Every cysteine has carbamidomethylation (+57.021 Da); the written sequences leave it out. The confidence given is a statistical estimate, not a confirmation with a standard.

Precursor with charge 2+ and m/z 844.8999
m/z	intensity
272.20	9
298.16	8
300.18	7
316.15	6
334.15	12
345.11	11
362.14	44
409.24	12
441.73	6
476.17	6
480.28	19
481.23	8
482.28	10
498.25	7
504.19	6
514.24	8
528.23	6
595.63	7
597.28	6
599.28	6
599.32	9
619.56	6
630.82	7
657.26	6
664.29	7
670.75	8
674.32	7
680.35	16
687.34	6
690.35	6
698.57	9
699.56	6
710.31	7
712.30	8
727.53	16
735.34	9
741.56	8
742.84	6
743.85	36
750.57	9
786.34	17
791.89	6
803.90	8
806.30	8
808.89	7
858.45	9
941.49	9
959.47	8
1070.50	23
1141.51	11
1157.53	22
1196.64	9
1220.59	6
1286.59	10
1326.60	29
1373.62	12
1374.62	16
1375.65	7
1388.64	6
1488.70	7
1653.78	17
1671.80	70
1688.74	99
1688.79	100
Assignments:
409.24: y3 +VYK
480.28: y4 +A
680.35: y6 +EA
941.49: y8 +NF
1070.50: y9 +E
1157.53: y10 +S
1286.59: y11 +E
1373.62: y12 +S
743.85: y13²⁺ +L
735.34: y13-NH3²⁺
514.24: b5-H2O
1688.79: p
1374.62: y12 iso1
Proposed sequence: TTLSESENFEAAVYK (99%)
Modified residues: none | Error: -5.2 ppm | Bonds covered: 9 of 14 | Organism: Bos taurus | Neutral mass: 1687.785 Da | Stretches of unproven order: N8-F9, E10-A11, V13-K15

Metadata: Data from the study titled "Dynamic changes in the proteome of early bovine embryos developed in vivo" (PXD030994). The material is from Bos taurus. The protease here was trypsin. The peptides were measured on timsTOF Pro.